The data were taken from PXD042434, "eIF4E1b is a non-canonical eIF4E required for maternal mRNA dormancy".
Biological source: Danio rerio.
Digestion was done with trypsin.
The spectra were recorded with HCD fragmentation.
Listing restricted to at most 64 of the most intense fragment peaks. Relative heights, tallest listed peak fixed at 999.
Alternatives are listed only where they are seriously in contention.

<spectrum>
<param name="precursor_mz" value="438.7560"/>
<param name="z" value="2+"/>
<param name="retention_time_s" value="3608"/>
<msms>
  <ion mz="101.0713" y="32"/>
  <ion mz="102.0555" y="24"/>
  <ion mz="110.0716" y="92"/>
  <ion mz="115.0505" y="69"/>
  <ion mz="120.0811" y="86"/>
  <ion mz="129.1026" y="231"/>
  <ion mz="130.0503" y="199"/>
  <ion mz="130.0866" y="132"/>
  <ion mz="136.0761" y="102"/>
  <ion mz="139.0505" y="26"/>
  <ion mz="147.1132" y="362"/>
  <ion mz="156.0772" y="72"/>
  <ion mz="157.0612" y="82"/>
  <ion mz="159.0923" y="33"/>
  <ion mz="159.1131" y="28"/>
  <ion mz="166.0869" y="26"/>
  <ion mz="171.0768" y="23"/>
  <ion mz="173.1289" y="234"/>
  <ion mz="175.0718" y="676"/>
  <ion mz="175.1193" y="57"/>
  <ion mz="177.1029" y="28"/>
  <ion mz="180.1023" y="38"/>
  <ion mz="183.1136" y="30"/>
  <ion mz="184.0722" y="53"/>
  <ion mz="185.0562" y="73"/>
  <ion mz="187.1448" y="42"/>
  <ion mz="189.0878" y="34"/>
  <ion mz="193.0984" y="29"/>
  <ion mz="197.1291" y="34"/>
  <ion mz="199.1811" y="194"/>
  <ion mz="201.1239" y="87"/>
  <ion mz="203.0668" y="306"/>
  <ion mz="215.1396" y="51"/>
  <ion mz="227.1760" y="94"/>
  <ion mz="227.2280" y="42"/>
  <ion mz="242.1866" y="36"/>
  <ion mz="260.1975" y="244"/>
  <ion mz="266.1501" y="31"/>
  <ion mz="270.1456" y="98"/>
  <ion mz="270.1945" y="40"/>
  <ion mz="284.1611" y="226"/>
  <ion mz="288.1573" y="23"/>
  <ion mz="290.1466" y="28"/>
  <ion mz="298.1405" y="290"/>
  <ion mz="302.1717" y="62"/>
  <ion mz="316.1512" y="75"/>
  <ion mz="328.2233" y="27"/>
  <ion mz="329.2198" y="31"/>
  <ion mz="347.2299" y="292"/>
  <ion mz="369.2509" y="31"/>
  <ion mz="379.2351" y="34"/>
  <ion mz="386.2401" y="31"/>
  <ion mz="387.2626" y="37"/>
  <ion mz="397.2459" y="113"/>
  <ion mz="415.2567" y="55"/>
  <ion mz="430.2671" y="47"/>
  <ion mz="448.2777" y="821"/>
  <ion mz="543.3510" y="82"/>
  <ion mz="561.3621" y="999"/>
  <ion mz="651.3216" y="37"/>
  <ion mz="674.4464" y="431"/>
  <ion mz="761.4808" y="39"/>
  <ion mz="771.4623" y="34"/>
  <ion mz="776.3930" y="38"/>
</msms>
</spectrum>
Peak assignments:
y1	147.1132
y2	260.1975
y3	347.2299
y4	448.2777
y5	561.3621
y6	674.4464
y7	761.4808
b2	203.0668
b3	316.1512
y1-H2O	129.1026
y1-NH3	130.0866
y2-H2O	242.1866
y3-H2O	329.2198
y4-H2O	430.2671
y5-H2O	543.3510
b2-H2O	185.0562
b3-H2O	298.1405
a2	175.0718
a3	288.1573
int. TS-H2O	171.0768
int. SL-CO	173.1289
int. SL-H2O	183.1136
int. IT-CO	187.1448
int. TS	189.0878
int. IT-H2O	197.1291
int. LI-CO	199.1811
int. SL	201.1239
int. IT	215.1396
int. LI	227.1760
int. ITS-H2O	284.1611
int. ITS	302.1717
int. LIT	328.2233
int. SLIT	415.2567
Candidate peptides:
* DSLITSLK	very strong
Mods: none
Precursor error: +1.2 ppm
Explained intensity: 79%
From protein: General vesicular transport factor p115 (uso1, Q7ZW40)
Order taken from the database: none